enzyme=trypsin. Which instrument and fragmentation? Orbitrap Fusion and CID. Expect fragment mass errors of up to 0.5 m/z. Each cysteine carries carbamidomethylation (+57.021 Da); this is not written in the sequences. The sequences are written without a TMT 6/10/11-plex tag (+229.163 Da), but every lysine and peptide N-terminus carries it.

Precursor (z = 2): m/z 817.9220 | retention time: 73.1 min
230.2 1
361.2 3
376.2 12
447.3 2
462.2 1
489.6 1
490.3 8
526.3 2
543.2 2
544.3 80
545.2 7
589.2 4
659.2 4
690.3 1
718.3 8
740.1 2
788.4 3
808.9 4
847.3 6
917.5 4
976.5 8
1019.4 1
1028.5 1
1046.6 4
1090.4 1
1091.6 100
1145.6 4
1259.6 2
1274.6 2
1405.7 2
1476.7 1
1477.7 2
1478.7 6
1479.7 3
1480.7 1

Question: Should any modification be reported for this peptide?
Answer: No modification to report.

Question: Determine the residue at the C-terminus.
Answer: Lysine (K)

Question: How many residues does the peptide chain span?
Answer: 10 residues long.

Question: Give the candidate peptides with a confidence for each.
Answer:
#1 MEVEEEDPAK	almost certain, 99%

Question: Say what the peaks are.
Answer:
361.2 b_1
376.2 y_1
447.3 y_2
490.3 b_2
544.3 y_3
545.2 y_3 iso1
589.2 b_3
659.2 y_4
718.3 b_4
788.4 y_5
808.9 parent-H2O²⁺
847.3 b_5
917.5 y_6
976.5 b_6
1028.5 y_7-H2O
1046.6 y_7
1091.6 b_7
1145.6 y_8
1259.6 b_9
1274.6 y_9

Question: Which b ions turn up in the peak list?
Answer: b1, b2, b3, b4, b5, b6, b7 and b9.

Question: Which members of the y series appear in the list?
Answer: y1, y2, y3, y4, y5, y6, y7, y8 and y9.